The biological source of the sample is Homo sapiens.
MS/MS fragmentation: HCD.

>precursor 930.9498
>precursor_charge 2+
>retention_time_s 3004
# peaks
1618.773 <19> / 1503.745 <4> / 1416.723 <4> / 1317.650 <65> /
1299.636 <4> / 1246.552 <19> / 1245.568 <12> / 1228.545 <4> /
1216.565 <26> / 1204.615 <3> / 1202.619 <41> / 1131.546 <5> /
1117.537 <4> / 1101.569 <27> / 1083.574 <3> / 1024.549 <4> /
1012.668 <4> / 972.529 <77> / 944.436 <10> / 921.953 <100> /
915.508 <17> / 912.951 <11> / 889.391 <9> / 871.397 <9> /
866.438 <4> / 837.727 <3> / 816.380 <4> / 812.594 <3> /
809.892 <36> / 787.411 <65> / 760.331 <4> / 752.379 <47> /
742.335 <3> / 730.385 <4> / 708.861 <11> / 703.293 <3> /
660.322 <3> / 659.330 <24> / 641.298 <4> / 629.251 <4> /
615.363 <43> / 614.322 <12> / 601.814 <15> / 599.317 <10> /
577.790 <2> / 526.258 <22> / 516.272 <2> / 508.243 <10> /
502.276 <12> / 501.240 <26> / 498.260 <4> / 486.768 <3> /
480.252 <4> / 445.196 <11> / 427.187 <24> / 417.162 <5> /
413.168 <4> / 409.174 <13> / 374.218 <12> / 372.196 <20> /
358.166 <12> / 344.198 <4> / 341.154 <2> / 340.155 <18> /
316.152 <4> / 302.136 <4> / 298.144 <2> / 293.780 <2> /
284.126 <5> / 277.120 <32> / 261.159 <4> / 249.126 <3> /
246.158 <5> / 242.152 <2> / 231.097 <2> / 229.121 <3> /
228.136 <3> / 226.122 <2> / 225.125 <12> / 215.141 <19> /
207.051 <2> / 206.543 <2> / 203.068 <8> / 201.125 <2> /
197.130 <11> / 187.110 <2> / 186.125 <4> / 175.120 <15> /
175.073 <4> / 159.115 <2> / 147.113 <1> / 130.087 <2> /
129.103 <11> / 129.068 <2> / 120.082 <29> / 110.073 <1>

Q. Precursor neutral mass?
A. Subtract 1.00728 from the m/z and multiply the result by 2: 1859.885 Da.

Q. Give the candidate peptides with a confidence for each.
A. EIDSVDTEGKGDIQQAR [90%]

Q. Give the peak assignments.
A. 159.12: internal-SV-CO | 175.07: internal-DS-CO | 175.12: y1 | 186.13: internal-GK | 187.11: internal-SV | 201.13: internal-ID-CO | 203.07: internal-DS | 215.14: a2 | 225.13: b2-H2O | 229.12: internal-ID | 231.10: internal-TE | 242.15: internal-IQ | 246.16: y2 | 284.13: internal-DSV-H2O | 298.14: internal-IDS-H2O | 302.14: internal-DSV | 316.15: internal-IDS | 340.16: b3-H2O | 358.17: b3 | 374.22: y3 | 417.16: internal-DSVD | 427.19: b4-H2O | 445.20: b4 | 486.77: y9++ | 502.28: y4 | 526.26: b5-H2O | 601.81: y11++ | 615.36: y5 | 659.33: y12++ | 708.86: y13++ | 730.39: y6 | 742.34: b7-H2O | 752.38: y14++ | 760.33: b7 | 787.41: y7 | 809.89: y15++ | 866.44: y16++ | 889.39: b8 | 915.51: y8 | 921.95: prec-H2O++ | 972.53: y9 | 1083.57: y10-H2O | 1101.57: y10 | 1202.62: y11 | 1228.55: b12-H2O | 1246.55: b12 | 1299.64: y12-H2O | 1317.65: y12 | 1416.72: y13 | 1503.75: y14 | 1618.77: y15